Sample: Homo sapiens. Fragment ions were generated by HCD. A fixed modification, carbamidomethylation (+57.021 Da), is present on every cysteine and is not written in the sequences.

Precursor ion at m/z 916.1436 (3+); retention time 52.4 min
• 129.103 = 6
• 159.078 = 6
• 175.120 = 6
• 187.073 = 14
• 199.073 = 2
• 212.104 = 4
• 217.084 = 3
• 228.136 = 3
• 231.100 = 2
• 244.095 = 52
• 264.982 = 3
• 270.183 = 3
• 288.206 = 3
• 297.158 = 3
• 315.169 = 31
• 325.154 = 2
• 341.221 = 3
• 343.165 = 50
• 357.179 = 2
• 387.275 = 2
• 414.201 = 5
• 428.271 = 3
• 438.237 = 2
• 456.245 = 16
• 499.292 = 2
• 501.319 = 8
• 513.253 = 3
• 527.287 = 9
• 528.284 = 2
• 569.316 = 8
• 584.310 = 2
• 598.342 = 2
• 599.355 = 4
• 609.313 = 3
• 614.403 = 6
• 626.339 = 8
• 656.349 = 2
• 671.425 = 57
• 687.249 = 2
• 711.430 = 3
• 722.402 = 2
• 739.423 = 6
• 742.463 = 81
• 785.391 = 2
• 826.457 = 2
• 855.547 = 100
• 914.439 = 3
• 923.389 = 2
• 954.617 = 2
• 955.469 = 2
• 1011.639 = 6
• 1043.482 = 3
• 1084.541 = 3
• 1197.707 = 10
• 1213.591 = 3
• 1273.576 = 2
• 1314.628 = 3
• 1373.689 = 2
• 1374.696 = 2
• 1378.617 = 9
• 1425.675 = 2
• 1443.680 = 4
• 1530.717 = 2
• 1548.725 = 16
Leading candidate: [Acetyl]-PAYFNDSQRQATKDAGVIAGLNVLR
Conf.: 90%
Modified residues: acetylation on the N-terminus | Elemental formula: C120H192N36O38 | Calculated monoisotopic mass: 2745.4198 Da | Backbone bonds with an ion: 11 of 24 | Neutral mass: 2745.409 Da | Order taken from the database: P1-K13, D14-A15
Annotated peaks: 159.078 int DA-CO | 175.120 y1 | 187.073 int DA | 228.136 int LN | 244.095 int DAG | 270.183 int GVI | 288.206 y2 | 315.169 int KDA | 341.221 int AGVI | 343.165 int DAGV | 387.275 y3 | 501.319 y4 | 599.355 y12++ | 614.403 y5 | 671.425 y6 | 742.463 y7 | 855.547 y8 | 954.617 y9 | 1011.639 y10 | 1197.707 y12